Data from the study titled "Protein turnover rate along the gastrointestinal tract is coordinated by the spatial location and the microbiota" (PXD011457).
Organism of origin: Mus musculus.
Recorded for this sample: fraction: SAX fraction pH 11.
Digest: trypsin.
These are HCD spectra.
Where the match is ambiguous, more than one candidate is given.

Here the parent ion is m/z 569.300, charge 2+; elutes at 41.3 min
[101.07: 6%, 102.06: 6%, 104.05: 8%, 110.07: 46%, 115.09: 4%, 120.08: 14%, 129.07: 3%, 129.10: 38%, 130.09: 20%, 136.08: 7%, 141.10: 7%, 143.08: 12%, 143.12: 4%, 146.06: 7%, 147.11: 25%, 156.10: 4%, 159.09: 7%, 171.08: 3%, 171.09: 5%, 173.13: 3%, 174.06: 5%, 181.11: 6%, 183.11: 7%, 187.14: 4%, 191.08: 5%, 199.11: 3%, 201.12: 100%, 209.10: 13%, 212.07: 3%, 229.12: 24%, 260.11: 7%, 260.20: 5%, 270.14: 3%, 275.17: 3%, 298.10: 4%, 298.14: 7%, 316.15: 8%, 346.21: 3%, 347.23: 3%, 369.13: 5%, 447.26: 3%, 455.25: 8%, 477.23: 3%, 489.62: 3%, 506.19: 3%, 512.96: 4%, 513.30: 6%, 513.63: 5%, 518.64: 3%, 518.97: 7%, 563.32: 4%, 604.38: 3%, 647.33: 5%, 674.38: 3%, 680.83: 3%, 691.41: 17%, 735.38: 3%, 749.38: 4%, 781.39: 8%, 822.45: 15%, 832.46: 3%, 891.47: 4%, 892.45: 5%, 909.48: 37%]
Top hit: DLSMSTRSLK - 0.99
Molecular formula: C46H84N14O17S; Monoisotopic mass: 1136.5860 Da; Matched intensity: 55%; Backbone bonds with an ion: 7 of 9; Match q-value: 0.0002; Precursor neutral mass: 1136.585 Da; Order not fixed by the main ion series: D1-L2, T6-R7
Peak annotations:
[101.07: 6% "?", 102.06: 6% "?", 104.05: 8% "imm. M", 110.07: 46% "?", 115.09: 4% "?", 120.08: 14% "?", 129.07: 3% "?", 129.10: 38% "y1-H2O", 130.09: 20% "y1-NH3", 136.08: 7% "?", 141.10: 7% "?", 143.08: 12% "?", 143.12: 4% "?", 146.06: 7% "?", 147.11: 25% "y1", 156.10: 4% "?", 159.09: 7% "?", 171.08: 3% "?", 171.09: 5% "?", 173.13: 3% "?", 174.06: 5% "?", 181.11: 6% "?", 183.11: 7% "?", 187.14: 4% "?", 191.08: 5% "?", 199.11: 3% "?", 201.12: 100% "a2", 209.10: 13% "?", 212.07: 3% "?", 229.12: 24% "b2", 260.11: 7% "?", 260.20: 5% "y2", 270.14: 3% "?", 275.17: 3% "?", 298.10: 4% "?", 298.14: 7% "b3-H2O", 316.15: 8% "b3", 346.21: 3% "y6(2+)", 347.23: 3% "y3", 369.13: 5% "?", 447.26: 3% "?", 455.25: 8% "y8(2+)", 477.23: 3% "?", 489.62: 3% "?", 506.19: 3% "?", 512.96: 4% "?", 513.30: 6% "?", 513.63: 5% "?", 518.64: 3% "?", 518.97: 7% "?", 563.32: 4% "?", 604.38: 3% "y5", 647.33: 5% "?", 674.38: 3% "y6-NH3", 680.83: 3% "?", 691.41: 17% "y6", 735.38: 3% "?", 749.38: 4% "?", 781.39: 8% "?", 822.45: 15% "y7", 832.46: 3% "?", 891.47: 4% "y8-H2O", 892.45: 5% "y8-NH3", 909.48: 37% "y8"]